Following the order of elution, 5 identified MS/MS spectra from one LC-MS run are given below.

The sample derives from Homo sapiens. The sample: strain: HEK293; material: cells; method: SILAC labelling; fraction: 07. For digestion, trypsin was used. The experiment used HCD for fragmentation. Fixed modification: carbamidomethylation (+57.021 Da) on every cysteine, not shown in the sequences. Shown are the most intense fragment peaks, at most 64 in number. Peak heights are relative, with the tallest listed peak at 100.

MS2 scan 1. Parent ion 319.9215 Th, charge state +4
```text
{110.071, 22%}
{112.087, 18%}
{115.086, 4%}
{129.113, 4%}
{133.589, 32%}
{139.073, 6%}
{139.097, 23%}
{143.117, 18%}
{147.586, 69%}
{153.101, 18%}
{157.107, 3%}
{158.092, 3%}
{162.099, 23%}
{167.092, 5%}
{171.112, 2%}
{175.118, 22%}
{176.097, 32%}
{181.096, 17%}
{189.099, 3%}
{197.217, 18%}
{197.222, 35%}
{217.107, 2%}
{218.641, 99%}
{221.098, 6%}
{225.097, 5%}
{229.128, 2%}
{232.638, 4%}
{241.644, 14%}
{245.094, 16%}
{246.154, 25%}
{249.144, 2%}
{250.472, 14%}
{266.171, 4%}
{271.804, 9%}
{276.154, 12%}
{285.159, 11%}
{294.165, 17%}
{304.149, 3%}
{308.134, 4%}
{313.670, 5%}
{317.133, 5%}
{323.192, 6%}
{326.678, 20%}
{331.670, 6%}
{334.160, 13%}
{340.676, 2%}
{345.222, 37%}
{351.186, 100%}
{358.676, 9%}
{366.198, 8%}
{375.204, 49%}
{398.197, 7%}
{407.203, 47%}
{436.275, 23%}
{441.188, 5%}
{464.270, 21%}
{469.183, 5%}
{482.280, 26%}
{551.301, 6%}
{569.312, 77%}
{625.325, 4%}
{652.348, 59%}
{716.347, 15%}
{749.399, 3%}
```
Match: RHGIPM(+15.99)SHVAR (99%)
Peak assignments:
H immonium 110.071
R-NH3 immonium 112.087
a1 129.113
b2-NH3 2+ 139.073
GI-CO internal 143.117
b2 2+ 147.586
y1-H2O 157.107
y1-NH3 158.092
b3-H2O 2+ 167.092
GI internal 171.112
y1 175.118
b3 2+ 176.097
SH internal 225.097
y2-NH3 229.128
b4 2+ 232.638
y4 2+ 241.644
PM(+15.99) internal 245.094
y2 246.154
a2 266.171
y7 3+ 271.804
b2-H2O 276.154
y5 2+ 285.159
b2 294.165
a3 323.192
y6-CH4SO 2+ 326.678
b3-NH3 334.160
y3 345.222
b3 351.186
y6 2+ 358.676
y7-CH4SO 2+ 375.204
b7 2+ 398.197
y7 2+ 407.203
a4 436.275
b4 464.270
PM(+15.99)SH internal 469.183
y4 482.280
y5-H2O 551.301
y5 569.312
y6-CH4SO 652.348
y6 716.347
y7-CH4SO 749.399

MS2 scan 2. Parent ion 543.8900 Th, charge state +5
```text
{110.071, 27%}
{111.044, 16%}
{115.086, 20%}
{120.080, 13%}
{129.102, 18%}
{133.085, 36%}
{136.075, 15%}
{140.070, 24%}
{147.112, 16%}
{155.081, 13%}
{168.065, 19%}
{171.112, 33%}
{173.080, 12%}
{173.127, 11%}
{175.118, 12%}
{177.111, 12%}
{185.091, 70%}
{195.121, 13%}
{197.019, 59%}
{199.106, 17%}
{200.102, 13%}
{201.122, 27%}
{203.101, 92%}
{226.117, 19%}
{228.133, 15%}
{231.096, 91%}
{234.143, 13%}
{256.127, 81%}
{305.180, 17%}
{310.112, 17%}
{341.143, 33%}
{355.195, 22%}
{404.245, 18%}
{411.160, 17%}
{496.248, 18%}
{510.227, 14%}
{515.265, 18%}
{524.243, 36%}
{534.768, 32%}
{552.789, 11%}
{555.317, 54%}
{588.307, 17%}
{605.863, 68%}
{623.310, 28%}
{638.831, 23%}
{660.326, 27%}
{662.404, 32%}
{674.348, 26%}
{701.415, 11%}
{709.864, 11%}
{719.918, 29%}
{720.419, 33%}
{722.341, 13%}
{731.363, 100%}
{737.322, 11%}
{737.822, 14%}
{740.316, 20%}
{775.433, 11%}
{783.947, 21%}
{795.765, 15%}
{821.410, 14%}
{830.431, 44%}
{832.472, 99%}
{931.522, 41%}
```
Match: TEVTGDHIPTPQDLPQRKPSLVASK at M+1 (90%)
Peak assignments:
H immonium 110.071
y1-H2O 129.102
y1 147.112
a2 203.101
b2 231.096
y2 234.143
y3 305.180
GDH internal 310.112
PQD internal 341.143
y4 404.245
TGDH internal 411.160
y15 3+ 555.317
y11 2+ 605.863
y12 2+ 662.404
y7 701.415
y13 2+ 719.918
y13 2+ iso1 720.419
b7 740.316
y14-NH3 2+ 775.433
y14 2+ 783.947
y22 3+ 795.765
y15 2+ 832.472
y17 2+ 931.522

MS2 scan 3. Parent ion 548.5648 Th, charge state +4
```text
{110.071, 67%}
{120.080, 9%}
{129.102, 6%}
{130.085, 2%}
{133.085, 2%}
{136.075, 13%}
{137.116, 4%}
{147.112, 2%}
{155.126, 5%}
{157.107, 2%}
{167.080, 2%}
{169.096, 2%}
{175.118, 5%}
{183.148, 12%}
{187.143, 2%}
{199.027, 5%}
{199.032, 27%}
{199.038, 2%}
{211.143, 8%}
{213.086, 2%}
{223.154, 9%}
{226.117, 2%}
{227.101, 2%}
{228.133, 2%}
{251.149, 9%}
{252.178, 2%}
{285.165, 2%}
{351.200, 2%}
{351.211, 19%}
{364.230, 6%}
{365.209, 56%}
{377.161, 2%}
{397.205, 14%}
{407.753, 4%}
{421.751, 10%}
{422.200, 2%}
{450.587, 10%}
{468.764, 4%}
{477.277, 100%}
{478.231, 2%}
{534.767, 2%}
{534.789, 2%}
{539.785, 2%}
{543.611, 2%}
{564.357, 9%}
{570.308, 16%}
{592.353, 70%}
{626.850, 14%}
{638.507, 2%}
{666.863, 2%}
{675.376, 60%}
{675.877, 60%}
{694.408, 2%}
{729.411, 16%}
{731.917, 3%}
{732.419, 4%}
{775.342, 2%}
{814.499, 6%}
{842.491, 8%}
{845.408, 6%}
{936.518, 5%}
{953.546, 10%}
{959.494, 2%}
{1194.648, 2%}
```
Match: RQPPLHLPLADPEVVTRPR (99%)
Peak assignments:
H immonium 110.071
y1-H2O 157.107
y1 175.118
PL-CO internal 183.148
PL internal 211.143
DP internal 213.086
LH-CO internal 223.154
QP internal 226.117
PE internal 227.101
LH internal 251.149
b2 285.165
y6 2+ 364.230
b6 2+ 365.209
PLAD internal 397.205
b7 2+ 421.751
y12 3+ 450.587
y8-NH3 2+ 468.764
y8 2+ 477.277
y9 2+ 534.789
a5 564.357
y10 2+ 570.308
b5 592.353
y11 2+ 626.850
y12-NH3 2+ 666.863
y12 2+ 675.376
y12 2+ iso1 675.877
b6 729.411
y13 2+ 731.917
y13 2+ iso1 732.419
a7 814.499
b7 842.491
y8-NH3 936.518
y8 953.546

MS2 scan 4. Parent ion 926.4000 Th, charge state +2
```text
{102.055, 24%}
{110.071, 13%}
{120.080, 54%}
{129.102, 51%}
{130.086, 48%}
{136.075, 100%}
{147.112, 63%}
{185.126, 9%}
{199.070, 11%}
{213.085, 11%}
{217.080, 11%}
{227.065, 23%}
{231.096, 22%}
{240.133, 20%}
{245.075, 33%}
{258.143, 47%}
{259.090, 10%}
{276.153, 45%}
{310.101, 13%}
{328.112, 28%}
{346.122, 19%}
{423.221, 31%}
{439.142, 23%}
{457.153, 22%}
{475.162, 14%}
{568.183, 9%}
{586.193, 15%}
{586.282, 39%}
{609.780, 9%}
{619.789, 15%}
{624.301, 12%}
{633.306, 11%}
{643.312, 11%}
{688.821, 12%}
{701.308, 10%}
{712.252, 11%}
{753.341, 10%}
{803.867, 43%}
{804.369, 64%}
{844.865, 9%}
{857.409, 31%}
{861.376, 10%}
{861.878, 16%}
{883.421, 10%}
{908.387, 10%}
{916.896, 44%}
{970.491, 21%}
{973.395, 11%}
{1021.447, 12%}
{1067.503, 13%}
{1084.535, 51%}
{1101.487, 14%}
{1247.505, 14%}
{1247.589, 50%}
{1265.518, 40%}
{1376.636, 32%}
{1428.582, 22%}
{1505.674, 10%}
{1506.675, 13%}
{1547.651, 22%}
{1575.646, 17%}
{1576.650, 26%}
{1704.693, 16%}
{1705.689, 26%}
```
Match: EDTEEYNLRDYFEK at M+1 (90%)
Peak assignments:
a1 102.055
F immonium 120.080
y1-H2O 129.102
y1-NH3 130.086
Y immonium 136.075
y1 147.112
TE-H2O internal 213.085
a2 217.080
b2-H2O 227.065
TE internal 231.096
b2 245.075
y2-H2O 258.143
EE internal 259.090
y2 276.153
b3-H2O 328.112
b3 346.122
y3 423.221
b4-H2O 457.153
b4 475.162
b5-H2O 586.193
y4 586.282
y9 2+ 624.301
y10 2+ 688.821
y5 701.308
y11 2+ 753.341
y12 2+ 803.867
y12 2+ iso1 804.369
y6 857.409
y13 2+ 861.376
y13 2+ iso1 861.878
parent-H2O 2+ 916.896
y7 970.491
y8-NH3 1067.503
y8 1084.535
b10-H2O 1247.505
y9 1247.589
b10 1265.518
y10 1376.636
b11 1428.582
y11 1505.674
y11 iso1 1506.675
a12 1547.651
b12 1575.646
b12 iso1 1576.650
b13 1704.693
b13 iso1 1705.689

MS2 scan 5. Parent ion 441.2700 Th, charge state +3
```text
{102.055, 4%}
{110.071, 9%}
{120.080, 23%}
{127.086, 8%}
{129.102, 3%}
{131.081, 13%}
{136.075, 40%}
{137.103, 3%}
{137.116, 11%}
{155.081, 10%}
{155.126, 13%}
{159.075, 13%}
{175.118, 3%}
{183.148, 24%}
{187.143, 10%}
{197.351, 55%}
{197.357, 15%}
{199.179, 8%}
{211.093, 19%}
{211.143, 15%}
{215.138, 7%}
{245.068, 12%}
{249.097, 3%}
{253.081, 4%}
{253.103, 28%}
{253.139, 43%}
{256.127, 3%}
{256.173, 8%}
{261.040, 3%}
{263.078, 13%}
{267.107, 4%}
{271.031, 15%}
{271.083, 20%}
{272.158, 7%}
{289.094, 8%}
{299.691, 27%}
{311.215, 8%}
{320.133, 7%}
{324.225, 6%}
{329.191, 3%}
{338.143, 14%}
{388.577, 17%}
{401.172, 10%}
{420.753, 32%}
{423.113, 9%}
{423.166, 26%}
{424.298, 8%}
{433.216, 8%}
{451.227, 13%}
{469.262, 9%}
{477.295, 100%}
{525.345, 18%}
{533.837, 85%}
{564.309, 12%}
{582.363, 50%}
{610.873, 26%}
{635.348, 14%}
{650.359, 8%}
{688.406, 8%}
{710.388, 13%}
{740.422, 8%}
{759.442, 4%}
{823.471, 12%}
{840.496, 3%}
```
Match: TGPLLIELRGPR (99%)
Peak assignments:
E immonium 102.055
a2 131.081
b2 159.075
y1 175.118
b3 256.127
y5 2+ 299.691
PLL internal 324.225
y3 329.191
y10 3+ 388.577
y7 2+ 420.753
y8 2+ 477.295
y9 2+ 533.837
y10 2+ 582.363
y11 2+ 610.873
y6-NH3 710.388
y7-NH3 823.471
y7 840.496